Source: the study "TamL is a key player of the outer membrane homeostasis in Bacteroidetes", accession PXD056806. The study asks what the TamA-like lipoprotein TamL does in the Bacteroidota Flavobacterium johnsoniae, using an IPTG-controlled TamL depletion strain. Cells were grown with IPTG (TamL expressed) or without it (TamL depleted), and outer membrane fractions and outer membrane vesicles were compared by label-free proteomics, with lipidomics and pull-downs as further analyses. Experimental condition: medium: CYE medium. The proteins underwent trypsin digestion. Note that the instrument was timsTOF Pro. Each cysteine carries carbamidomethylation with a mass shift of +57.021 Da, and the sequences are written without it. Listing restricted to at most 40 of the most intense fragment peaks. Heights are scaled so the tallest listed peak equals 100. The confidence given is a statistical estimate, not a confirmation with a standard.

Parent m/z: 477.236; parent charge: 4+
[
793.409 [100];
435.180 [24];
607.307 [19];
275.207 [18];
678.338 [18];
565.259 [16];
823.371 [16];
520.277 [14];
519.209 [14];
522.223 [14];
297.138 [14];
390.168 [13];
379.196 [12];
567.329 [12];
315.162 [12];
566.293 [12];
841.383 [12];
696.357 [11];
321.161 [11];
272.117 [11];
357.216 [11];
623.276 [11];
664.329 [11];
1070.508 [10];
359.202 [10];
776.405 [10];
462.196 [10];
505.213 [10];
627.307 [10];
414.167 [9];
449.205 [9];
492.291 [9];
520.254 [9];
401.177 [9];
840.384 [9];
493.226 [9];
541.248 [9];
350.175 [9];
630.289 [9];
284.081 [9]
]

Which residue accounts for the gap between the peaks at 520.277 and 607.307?
It works out to 87.030, which fits serine (S) (residue mass 87.032).

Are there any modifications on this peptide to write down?
No modification to report.

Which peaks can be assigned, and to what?
275.207 is y2 +KK | 696.357 is y5 +EYE | 793.409 is y6 +P | 1070.508 is y8 +NY | 357.216 is b3 +IKD | 520.277 is b4 +Y | 607.307 is b5 +S | 678.338 is y5-H2O | 390.168 is int(YPE) | 519.209 is int(PEYE)

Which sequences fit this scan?
IKDYSTQNYPEYEKK
Estimated probability: 0.99

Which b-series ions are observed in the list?
b3, b4 and b5.